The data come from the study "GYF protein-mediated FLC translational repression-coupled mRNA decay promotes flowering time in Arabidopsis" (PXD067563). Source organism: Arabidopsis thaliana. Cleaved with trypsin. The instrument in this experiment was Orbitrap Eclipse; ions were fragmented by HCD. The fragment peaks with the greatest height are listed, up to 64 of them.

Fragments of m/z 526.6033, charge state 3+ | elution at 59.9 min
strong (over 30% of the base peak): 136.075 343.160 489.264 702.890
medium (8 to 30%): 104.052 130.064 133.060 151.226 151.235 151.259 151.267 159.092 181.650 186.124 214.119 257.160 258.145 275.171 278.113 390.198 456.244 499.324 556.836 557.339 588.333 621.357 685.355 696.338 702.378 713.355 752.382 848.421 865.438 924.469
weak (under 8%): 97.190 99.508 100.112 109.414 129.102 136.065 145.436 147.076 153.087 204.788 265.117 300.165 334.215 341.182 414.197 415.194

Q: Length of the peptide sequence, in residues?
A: 13 residues.

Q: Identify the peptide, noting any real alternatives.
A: LNDLWAYNVVDQK
Certainty: 0.99

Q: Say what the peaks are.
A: 129.102 (y1-H2O), 136.075 (imm. Y), 159.092 (imm. W), 186.124 (internal NV-CO), 214.119 (internal NV), 257.160 (y2-H2O), 258.145 (y2-NH3), 275.171 (y2), 278.113 (internal YN), 343.160 (b3), 390.198 (y3), 415.194 (internal DLW), 456.244 (b4), 489.264 (y4), 588.333 (y5), 685.355 (y6-NH3), 696.338 (b6-NH3), 702.378 (y6), 713.355 (b6), 865.438 (y7)

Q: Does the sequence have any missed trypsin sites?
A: None.